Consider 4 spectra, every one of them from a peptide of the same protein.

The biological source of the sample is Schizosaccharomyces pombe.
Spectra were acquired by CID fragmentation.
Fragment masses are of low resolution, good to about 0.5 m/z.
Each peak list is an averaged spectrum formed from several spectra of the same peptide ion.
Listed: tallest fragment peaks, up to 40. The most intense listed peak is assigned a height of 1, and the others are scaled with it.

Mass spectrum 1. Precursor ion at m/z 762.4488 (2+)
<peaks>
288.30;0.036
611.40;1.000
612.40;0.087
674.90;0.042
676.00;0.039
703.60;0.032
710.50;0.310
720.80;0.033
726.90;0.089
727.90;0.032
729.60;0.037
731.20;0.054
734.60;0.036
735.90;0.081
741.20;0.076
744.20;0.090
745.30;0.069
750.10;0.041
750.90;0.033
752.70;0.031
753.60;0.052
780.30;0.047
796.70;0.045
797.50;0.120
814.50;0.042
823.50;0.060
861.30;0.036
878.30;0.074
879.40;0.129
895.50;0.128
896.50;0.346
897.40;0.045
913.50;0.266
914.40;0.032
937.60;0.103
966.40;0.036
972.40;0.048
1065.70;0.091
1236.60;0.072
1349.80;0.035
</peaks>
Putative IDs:
1. GNSSLQNLVPLIIR: 99%
Assignments:
<peaks>
288.30;0.036 y2
611.40;1.000 y5
612.40;0.087 y5 M+1
674.90;0.042 unassigned
676.00;0.039 unassigned
703.60;0.032 unassigned
710.50;0.310 y6
720.80;0.033 unassigned
726.90;0.089 unassigned
727.90;0.032 unassigned
729.60;0.037 unassigned
731.20;0.054 unassigned
734.60;0.036 unassigned
735.90;0.081 unassigned
741.20;0.076 unassigned
744.20;0.090 unassigned
745.30;0.069 unassigned
750.10;0.041 unassigned
750.90;0.033 unassigned
752.70;0.031 unassigned
753.60;0.052 precursor-H2O²⁺
780.30;0.047 unassigned
796.70;0.045 unassigned
797.50;0.120 b8-NH3
814.50;0.042 b8
823.50;0.060 y7
861.30;0.036 unassigned
878.30;0.074 unassigned
879.40;0.129 unassigned
895.50;0.128 b9-H2O
896.50;0.346 b9-NH3
897.40;0.045 b9-NH3 M+1
913.50;0.266 b9
914.40;0.032 b9 M+1
937.60;0.103 y8
966.40;0.036 unassigned
972.40;0.048 unassigned
1065.70;0.091 y9
1236.60;0.072 b12
1349.80;0.035 b13
</peaks>

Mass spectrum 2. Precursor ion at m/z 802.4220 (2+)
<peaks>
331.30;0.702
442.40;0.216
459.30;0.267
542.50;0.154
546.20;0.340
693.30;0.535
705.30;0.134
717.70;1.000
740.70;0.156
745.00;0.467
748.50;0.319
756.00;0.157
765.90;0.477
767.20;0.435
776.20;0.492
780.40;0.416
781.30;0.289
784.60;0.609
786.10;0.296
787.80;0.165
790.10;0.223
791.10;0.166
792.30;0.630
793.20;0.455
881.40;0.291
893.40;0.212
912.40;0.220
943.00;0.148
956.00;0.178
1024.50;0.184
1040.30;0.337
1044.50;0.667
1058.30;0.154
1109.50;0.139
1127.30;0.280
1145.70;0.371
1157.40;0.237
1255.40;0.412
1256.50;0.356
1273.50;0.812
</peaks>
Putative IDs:
1. FTVVLYTSFSQPSK: 99%
Assignments:
<peaks>
331.30;0.702 y3
442.40;0.216 unassigned
459.30;0.267 y4
542.50;0.154 b5-H2O
546.20;0.340 y5
693.30;0.535 y6
705.30;0.134 b6-H2O
717.70;1.000 unassigned
740.70;0.156 unassigned
745.00;0.467 unassigned
748.50;0.319 unassigned
756.00;0.157 unassigned
765.90;0.477 unassigned
767.20;0.435 unassigned
776.20;0.492 unassigned
780.40;0.416 y7
781.30;0.289 unassigned
784.60;0.609 unassigned
786.10;0.296 unassigned
787.80;0.165 unassigned
790.10;0.223 unassigned
791.10;0.166 unassigned
792.30;0.630 unassigned
793.20;0.455 unassigned
881.40;0.291 y8
893.40;0.212 b8-H2O
912.40;0.220 unassigned
943.00;0.148 unassigned
956.00;0.178 unassigned
1024.50;0.184 unassigned
1040.30;0.337 unassigned
1044.50;0.667 y9
1058.30;0.154 b9
1109.50;0.139 unassigned
1127.30;0.280 unassigned
1145.70;0.371 b10
1157.40;0.237 y10
1255.40;0.412 unassigned
1256.50;0.356 unassigned
1273.50;0.812 b11
</peaks>

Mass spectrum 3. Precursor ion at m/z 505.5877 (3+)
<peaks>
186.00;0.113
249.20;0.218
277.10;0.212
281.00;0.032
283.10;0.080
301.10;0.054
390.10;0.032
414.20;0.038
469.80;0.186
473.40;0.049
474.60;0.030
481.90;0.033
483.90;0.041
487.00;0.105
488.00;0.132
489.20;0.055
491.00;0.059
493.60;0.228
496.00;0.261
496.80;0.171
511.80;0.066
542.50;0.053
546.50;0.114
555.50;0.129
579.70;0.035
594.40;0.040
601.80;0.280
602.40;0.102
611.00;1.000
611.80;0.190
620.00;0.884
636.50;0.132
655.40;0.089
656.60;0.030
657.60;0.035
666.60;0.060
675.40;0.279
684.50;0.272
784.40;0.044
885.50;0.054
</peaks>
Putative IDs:
1. FEESHTEIQIGPK: 99%
Assignments:
<peaks>
186.00;0.113 unassigned
249.20;0.218 a2
277.10;0.212 b2
281.00;0.032 unassigned
283.10;0.080 y3-H2O
301.10;0.054 y3
390.10;0.032 unassigned
414.20;0.038 y4
469.80;0.186 unassigned
473.40;0.049 unassigned
474.60;0.030 unassigned
481.90;0.033 unassigned
483.90;0.041 unassigned
487.00;0.105 unassigned
488.00;0.132 unassigned
489.20;0.055 unassigned
491.00;0.059 unassigned
493.60;0.228 unassigned
496.00;0.261 unassigned
496.80;0.171 unassigned
511.80;0.066 y9²⁺
542.50;0.053 unassigned
546.50;0.114 y10-H2O²⁺
555.50;0.129 y10²⁺
579.70;0.035 unassigned
594.40;0.040 unassigned
601.80;0.280 unassigned
602.40;0.102 unassigned
611.00;1.000 y11-H2O²⁺
611.80;0.190 unassigned
620.00;0.884 y11²⁺
636.50;0.132 b11²⁺
655.40;0.089 y6
656.60;0.030 y6 M+1
657.60;0.035 unassigned
666.60;0.060 unassigned
675.40;0.279 y12-H2O²⁺
684.50;0.272 y12²⁺
784.40;0.044 y7
885.50;0.054 y8
</peaks>

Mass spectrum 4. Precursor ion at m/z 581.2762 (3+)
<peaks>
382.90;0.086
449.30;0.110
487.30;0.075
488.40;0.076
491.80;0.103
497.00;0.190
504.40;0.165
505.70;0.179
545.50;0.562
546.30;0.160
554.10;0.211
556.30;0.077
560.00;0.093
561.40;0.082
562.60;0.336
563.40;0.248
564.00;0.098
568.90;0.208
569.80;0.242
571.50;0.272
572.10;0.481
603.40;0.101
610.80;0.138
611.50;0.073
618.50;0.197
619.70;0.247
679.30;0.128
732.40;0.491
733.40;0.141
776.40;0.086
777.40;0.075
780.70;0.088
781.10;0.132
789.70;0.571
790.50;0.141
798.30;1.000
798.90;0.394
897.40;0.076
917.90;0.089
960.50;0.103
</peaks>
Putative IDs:
1. AHQDNSEDLNNPFIK: 99%
Assignments:
<peaks>
382.90;0.086 b7-H2O²⁺
449.30;0.110 b8²⁺
487.30;0.075 y4-NH3
488.40;0.076 unassigned
491.80;0.103 unassigned
497.00;0.190 b9-H2O²⁺
504.40;0.165 y4
505.70;0.179 b9²⁺
545.50;0.562 y9²⁺
546.30;0.160 unassigned
554.10;0.211 unassigned
556.30;0.077 unassigned
560.00;0.093 unassigned
561.40;0.082 unassigned
562.60;0.336 b10²⁺
563.40;0.248 unassigned
564.00;0.098 unassigned
568.90;0.208 unassigned
569.80;0.242 unassigned
571.50;0.272 unassigned
572.10;0.481 unassigned
603.40;0.101 unassigned
610.80;0.138 b11-H2O²⁺
611.50;0.073 unassigned
618.50;0.197 y5
619.70;0.247 b11²⁺
679.30;0.128 unassigned
732.40;0.491 y6
733.40;0.141 y6 M+1
776.40;0.086 unassigned
777.40;0.075 unassigned
780.70;0.088 unassigned
781.10;0.132 unassigned
789.70;0.571 b14-H2O²⁺
790.50;0.141 unassigned
798.30;1.000 b14²⁺
798.90;0.394 unassigned
897.40;0.076 b8
917.90;0.089 unassigned
960.50;0.103 y8
</peaks>

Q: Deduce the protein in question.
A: Uncharacterized protein C31A2.10 (SPAC31A2.10, Q09721).

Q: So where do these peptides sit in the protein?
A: GNSSLQNLVPLIIR (80-93), FEESHTEIQIGPK (183-195), FTVVLYTSFSQPSK (196-209), AHQDNSEDLNNPFIK (317-331).

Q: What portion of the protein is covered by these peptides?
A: 56 of the 460 residues, or 12%.